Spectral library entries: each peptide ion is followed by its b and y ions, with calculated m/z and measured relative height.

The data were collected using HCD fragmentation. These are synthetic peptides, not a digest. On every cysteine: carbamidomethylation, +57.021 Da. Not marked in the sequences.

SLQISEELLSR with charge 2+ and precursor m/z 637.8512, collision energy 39
175.119(57) y1,
201.123(50) b2,
262.151(16) y2,
329.182(22) b3,
375.235(13) y3,
488.319(28) y4,
617.362(31) y5,
746.404(26) y6,
833.436(100) y7,
946.520(53) y8,
1074.579(18) y9

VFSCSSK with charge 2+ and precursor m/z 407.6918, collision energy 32
147.113(16) y1,
234.145(17) y2,
247.144(8) b2,
321.177(29) y3,
481.208(18) y4,
568.240(100) y5,
715.308(63) y6

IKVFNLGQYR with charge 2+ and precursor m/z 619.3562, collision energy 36
175.119(9) y1,
242.186(22) b2,
338.182(3) y2,
341.255(17) b3,
466.241(2) y3,
523.262(22) y4,
562.814(12) y9^2,
636.346(15) y5,
750.389(28) y6,
897.458(88) y7,
996.526(100) y8,
1124.621(5) y9